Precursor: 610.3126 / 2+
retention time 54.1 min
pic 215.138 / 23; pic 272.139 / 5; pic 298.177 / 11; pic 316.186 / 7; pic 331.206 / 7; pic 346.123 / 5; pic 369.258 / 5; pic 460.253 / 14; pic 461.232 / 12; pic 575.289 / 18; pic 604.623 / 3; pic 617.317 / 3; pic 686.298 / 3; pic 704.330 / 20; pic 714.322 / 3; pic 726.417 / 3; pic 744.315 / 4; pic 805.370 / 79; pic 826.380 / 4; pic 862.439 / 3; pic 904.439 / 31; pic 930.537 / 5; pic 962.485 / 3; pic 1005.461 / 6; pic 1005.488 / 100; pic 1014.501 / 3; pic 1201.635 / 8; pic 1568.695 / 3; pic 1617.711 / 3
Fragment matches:
1005.49: y9
805.37: y7
904.44: y8
215.14: b2
704.33: y6
575.29: y5
460.25: y4
298.18: b3-18
316.19: b3
331.21: y3
346.12: internal-TED
686.30: y6-18
Likeliest peptide: TITVTEDEGVR - 99%
PTMs: none
Precursor error: +1.2 ppm
Backbone bonds with an ion: 7 of 10
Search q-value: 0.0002
Neutral mass: 1218.611 Da
Order not shown by the fragments: T1-I2, G9-R11

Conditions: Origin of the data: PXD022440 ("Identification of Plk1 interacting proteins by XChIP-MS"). Source organism: Xenopus laevis. Experimental condition: material: chromatin immunoprecipitate from sperm nuclei replicated in egg extract; extract: formaldehyde cross-linked chromatin immunoprecipitation, in-gel tryptic digest. Peptides were produced with trypsin as the protease. Data acquired on TripleTOF 4600.